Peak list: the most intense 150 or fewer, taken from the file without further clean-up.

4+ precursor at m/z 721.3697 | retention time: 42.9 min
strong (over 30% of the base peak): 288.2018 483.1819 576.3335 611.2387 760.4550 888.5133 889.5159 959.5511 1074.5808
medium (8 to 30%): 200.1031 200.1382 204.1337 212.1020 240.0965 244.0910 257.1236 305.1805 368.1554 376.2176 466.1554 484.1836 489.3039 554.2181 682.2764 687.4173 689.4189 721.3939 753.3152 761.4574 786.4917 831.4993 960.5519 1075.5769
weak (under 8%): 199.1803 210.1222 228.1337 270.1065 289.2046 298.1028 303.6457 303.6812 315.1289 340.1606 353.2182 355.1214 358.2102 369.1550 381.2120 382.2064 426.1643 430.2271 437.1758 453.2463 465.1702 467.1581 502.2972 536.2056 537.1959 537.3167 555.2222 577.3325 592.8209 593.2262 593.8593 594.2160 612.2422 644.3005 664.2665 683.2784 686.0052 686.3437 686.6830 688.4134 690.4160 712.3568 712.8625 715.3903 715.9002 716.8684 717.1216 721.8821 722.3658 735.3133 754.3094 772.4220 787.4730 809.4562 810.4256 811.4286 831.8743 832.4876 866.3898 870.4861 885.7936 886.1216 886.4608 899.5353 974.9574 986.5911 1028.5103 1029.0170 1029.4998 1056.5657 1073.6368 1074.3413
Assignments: 200.1382 is a2, 210.1222 is b2-H2O, 228.1337 is b2, 288.2018 is y2, 289.2046 is y2 13C, 381.2120 is b4-NH3, 502.2972 is y4, 537.3167 is y10 2+, 593.8593 is y11 2+, 686.0052 is y19 3+, 687.4173 is y6, 715.3903 is y13 2+, 716.8684 is precursor-H2O 4+, 717.1216 is precursor-NH3 4+, 772.4220 is y14 2+, 786.4917 is y7, 809.4562 is b8-H2O, 810.4256 is b8-NH3, 811.4286 is b8-NH3 13C, 885.7936 is y25 3+, 886.1216 is y25 3+ 13C, 886.4608 is y25 3+ 13C2, 986.5911 is y9, 1028.5103 is y19 2+, 1029.0170 is y19 2+ 13C, 1073.6368 is y10
ID: QVGIAKTEPGDENNQDISSLVGKVDIR - 90%
Error: -9.9 ppm
Matched intensity: 13%
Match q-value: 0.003
Measured neutral mass: 2881.450 Da
Order not fixed by the main ion series: Q1-V2, G3-E8, P9-N13, Q15-D16, S19-L20, G22-K23, V24-D25, I26-R27

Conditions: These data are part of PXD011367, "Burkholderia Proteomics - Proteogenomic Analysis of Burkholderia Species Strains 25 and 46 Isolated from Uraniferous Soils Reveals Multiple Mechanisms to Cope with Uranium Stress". The sample was obtained from Burkholderia sp. H5.7(2011). Sample details: strain: SRS-46; genome: SAMN08567954; material: cells; treatment: uranyl nitrate; dose: 1000 µM uranium; time: 1 day; medium: 4 M medium with 0.04% yeast extract. Protein digestion was performed with trypsin. The spectra were recorded on Q Exactive.